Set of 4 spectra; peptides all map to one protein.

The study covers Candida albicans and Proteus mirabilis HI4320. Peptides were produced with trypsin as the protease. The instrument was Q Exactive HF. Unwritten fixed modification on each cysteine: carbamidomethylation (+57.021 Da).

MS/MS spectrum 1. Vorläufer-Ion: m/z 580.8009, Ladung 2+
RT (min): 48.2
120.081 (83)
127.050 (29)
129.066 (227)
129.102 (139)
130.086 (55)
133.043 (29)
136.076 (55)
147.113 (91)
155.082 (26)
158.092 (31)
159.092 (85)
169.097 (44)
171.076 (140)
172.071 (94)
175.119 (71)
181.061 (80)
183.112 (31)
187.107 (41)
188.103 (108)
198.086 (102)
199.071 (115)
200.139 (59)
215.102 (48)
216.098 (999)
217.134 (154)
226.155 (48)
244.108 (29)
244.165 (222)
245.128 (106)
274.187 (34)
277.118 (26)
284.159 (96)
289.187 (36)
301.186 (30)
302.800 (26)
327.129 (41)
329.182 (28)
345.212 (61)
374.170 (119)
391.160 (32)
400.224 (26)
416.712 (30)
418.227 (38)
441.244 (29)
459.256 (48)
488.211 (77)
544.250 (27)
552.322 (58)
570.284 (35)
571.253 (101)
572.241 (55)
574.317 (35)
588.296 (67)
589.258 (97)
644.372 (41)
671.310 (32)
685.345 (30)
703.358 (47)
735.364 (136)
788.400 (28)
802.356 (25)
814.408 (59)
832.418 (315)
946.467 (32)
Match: TNLPFENTPK
Confidence: confident
Peak identities: 120.081 = imm F, 129.102 = y_1-H2O, 130.086 = y_1-NH3, 147.113 = y_1, 188.103 = a_2, 198.086 = b_2-H2O, 199.071 = b_2-NH3, 216.098 = b_2, 217.134 = PF-CO internal, 226.155 = y_2-H2O, 244.165 = y_2, 245.128 = PF internal, 277.118 = FE internal, 301.186 = a_3, 329.182 = b_3, 345.212 = y_3, 374.170 = PFE internal, 391.160 = FEN internal, 416.712 = y_7++, 441.244 = y_4-H2O, 459.256 = y_4, 488.211 = PFEN internal, 570.284 = y_5-H2O, 588.296 = y_5, 589.258 = PFENT internal, 735.364 = y_6, 814.408 = y_7-H2O, 832.418 = y_7
Likely also present: VDGWEGVEAAK, 2+, precursor 580.78. Ions: 215.102 = b_2, 289.187 = y_3, 418.227 = y_4, 574.317 = y_6, 703.358 = y_7

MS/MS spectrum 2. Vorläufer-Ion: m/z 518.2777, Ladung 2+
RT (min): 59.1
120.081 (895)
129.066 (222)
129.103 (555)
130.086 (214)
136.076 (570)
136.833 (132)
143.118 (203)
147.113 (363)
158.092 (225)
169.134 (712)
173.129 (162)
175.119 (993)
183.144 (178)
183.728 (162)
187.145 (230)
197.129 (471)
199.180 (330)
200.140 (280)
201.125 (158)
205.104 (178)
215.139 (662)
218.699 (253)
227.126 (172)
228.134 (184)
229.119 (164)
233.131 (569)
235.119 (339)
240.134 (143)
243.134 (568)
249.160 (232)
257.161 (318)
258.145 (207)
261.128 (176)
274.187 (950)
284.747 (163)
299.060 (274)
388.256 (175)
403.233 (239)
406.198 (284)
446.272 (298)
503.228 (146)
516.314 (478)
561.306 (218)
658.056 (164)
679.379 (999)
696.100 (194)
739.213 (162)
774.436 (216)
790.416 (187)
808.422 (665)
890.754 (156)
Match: GGIEYIEVR
Confidence: confident
Peak identities: 136.076 = imm Y, 158.092 = y_1-NH3, 175.119 = y_1, 200.140 = a_3, 228.134 = b_3, 257.161 = y_2-NH3, 274.187 = y_2, 403.233 = y_3, 406.198 = IEY internal, 516.314 = y_4, 679.379 = y_5, 790.416 = y_6-H2O, 808.422 = y_6

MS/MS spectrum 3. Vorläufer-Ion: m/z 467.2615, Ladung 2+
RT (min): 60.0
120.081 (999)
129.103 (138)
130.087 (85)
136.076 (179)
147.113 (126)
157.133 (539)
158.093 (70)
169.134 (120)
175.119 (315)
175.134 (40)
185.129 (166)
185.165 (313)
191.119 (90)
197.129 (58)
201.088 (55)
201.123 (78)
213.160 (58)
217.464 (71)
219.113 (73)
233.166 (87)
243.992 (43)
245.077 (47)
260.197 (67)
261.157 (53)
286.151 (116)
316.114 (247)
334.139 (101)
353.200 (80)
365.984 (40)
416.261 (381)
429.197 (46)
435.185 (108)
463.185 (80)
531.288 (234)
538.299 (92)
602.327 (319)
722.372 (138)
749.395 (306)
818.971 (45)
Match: ALFADLQR
Confidence: confident
Peak identities: 120.081 = imm F, 157.133 = a_2, 158.093 = y_1-NH3, 175.119 = y_1, 185.129 = b_2, 191.119 = FA-CO internal, 219.113 = FA internal, 286.151 = y_2-NH3, 334.139 = FAD internal, 416.261 = y_3, 531.288 = y_4, 602.327 = y_5, 749.395 = y_6

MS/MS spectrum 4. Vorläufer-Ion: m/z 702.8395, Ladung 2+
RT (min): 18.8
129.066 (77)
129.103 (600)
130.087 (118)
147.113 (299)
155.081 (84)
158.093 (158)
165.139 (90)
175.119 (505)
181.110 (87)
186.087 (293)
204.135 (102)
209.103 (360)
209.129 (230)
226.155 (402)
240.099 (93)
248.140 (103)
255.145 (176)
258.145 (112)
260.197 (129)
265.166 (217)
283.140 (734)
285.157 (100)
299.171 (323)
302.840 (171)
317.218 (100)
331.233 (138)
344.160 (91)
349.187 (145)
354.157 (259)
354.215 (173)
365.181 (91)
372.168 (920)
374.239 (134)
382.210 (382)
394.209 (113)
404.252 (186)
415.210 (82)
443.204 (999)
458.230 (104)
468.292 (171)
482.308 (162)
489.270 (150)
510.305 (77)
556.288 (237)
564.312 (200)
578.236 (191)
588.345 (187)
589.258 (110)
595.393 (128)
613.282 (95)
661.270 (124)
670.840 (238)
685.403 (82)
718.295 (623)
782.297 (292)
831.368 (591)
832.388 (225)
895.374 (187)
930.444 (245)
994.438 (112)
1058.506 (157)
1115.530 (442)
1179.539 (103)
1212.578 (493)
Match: KPGQVIGM(ox)GCGER
Confidence: confident
Peak identities: 158.093 = y_1-NH3, 175.119 = y_1, 209.129 = b_2-NH3, 226.155 = b_2, 265.166 = b_3-H2O, 344.160 = y_3-NH3, 394.209 = b_4-NH3, 482.308 = a_5, 510.305 = b_5, 578.236 = y_5, 661.270 = y_6-CH4SO, 670.840 = precursor-CH4SO++, 718.295 = y_7-CH4SO, 782.297 = y_7, 895.374 = y_8, 930.444 = y_9-CH4SO, 994.438 = y_9, 1058.506 = y_10-CH4SO, 1115.530 = y_11-CH4SO, 1179.539 = y_11, 1212.578 = y_12-CH4SO

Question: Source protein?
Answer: Glutamate--cysteine ligase (gshA, B4EUV9, Proteus mirabilis).

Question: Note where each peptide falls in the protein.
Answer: TNLPFENTPK (214-223), GGIEYIEVR (322-330), KPGQVIGMGCGER (386-398), ALFADLQR (408-415).

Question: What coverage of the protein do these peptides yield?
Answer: They cover 8% of the protein, 40 of its 526 residues.